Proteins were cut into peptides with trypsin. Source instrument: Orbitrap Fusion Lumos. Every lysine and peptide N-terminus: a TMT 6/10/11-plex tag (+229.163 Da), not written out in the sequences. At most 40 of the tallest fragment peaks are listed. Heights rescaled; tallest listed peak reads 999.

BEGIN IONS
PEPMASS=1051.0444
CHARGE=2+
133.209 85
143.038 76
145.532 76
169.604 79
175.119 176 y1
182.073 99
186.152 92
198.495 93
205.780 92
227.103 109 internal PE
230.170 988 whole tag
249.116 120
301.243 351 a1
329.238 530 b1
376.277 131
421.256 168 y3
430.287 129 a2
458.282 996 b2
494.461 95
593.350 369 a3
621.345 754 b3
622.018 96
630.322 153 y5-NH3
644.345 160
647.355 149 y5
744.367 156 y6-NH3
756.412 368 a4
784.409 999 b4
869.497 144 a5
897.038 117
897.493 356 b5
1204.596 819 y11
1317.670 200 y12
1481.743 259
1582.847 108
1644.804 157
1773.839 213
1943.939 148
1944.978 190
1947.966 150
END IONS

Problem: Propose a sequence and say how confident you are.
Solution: VEYYIPGSTTNPEVFR
How sure: 0.99
Competing matches: none found

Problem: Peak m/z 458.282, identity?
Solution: Ion: b2. m/z: 458.282. Corresponds to the first 2 residues (VE), charge 1+.

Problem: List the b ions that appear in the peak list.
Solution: b1, b2, b3, b4 and b5.

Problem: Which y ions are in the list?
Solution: y1, y3, y5, y11 and y12.

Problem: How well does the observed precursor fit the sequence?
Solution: With a calculated m/z of 1051.0438, the error comes to +0.6 ppm.